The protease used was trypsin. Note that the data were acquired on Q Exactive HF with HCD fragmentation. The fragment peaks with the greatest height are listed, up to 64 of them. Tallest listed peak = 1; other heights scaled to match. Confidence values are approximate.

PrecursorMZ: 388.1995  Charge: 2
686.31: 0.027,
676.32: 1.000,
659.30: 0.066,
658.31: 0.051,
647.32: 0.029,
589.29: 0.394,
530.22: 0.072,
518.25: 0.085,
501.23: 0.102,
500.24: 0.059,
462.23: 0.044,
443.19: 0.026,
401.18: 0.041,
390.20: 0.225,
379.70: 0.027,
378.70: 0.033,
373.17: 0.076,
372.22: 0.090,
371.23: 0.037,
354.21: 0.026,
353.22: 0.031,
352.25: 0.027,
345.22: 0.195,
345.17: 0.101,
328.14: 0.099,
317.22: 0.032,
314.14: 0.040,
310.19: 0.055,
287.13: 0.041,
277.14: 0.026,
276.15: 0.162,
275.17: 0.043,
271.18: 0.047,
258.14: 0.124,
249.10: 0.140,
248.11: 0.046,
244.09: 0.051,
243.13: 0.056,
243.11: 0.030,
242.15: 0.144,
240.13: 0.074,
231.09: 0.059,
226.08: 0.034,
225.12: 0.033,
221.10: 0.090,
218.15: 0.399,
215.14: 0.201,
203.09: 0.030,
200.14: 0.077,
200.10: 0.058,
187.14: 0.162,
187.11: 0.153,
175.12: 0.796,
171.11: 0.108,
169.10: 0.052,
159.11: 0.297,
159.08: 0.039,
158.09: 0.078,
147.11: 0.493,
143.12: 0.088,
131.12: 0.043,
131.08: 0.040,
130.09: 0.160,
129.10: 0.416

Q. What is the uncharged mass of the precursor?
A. 774.384 Da; that is (m/z − 1.00728) times 2.

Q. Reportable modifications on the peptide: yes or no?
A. No, none.

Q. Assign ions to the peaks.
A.
- 129.10: y1-H2O
- 130.09: y1-NH3
- 131.08: internal SA-CO
- 147.11: y1
- 159.08: internal SA
- 159.11: a2
- 169.10: b2-H2O
- 187.11: b2
- 200.10: internal AQ
- 226.08: internal NE-H2O
- 240.13: b3-H2O
- 243.11: internal QN
- 244.09: internal NE
- 258.14: b3
- 276.15: y2
- 287.13: internal SAQ
- 314.14: internal AQN
- 373.17: y3-NH3
- 390.20: y3
- 401.18: internal SAQN
- 443.19: internal AQNE
- 500.24: b5
- 501.23: y4-NH3
- 518.25: y4
- 589.29: y5
- 658.31: y6-H2O
- 659.30: y6-NH3
- 676.32: y6

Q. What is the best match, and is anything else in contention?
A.
1. VSAQNEK (confidence 99%)

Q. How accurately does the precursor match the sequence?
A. The m/z calculates to 388.2009, so the error is -3.5 ppm.